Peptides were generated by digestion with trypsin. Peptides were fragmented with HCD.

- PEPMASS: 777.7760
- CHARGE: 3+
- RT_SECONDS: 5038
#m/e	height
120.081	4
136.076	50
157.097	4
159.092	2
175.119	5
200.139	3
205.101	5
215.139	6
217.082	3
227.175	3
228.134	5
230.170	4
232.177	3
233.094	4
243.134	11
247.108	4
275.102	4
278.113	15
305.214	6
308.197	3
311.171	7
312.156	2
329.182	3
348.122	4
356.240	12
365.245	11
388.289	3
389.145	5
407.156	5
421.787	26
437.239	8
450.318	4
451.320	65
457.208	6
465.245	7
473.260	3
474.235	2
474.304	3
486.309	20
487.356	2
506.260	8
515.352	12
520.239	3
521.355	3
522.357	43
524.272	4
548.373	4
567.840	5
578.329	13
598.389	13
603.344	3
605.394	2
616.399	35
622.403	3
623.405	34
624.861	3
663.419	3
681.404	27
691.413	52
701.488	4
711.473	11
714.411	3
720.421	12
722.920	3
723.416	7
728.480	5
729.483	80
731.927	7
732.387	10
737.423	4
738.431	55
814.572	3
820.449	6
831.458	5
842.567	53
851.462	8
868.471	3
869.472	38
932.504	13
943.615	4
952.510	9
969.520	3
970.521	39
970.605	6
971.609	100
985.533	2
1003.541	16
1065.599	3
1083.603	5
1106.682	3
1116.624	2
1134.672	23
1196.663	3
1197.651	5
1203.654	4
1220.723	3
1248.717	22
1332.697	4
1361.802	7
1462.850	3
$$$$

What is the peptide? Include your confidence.
* (+304.21)-PLTLLEYNLTMDTAK(+304.21): very strong, 99%

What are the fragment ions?
y1 +K(+304.21) 451.320, y2 +A 522.357, y3 +T 623.405, y4 +D 738.431, y5 +M 869.472, y6 +T 970.521, y7 +L 1083.603, y8 +N 1197.651, b2 +(+304.21)-PL 515.352, b3 +T 616.399, b4 +L 729.483, b5 +L 842.567, b6 +E 971.609, b7 +Y 1134.672, b8 +N 1248.717, b9 +L 1361.802, b10 +T 1462.850, y3-18 605.394, y4-18 720.421, y5-18 851.462, y6-18 952.510, y7-18 1065.599, b3-18 598.389, b4-18 711.473, a2 487.356, a4 701.488, a5 814.572, a6 943.615, a7 1106.682, a8 1220.723, internal-NL-28 200.139, internal-TM-28 205.101, internal-LT 215.139, internal-DT 217.082, internal-LL 227.175, internal-NL 228.134, internal-TM 233.094, internal-LE 243.134, internal-YN 278.113, internal-NLT-18 311.171, internal-NLT 329.182, internal-TMD 348.122, internal-EYN-18 389.145, internal-EYN 407.156, internal-LEYN 520.239, Imm-Y 136.076, tag ion 305.214

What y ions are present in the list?
y1, y2, y3, y4, y5, y6, y7 and y8.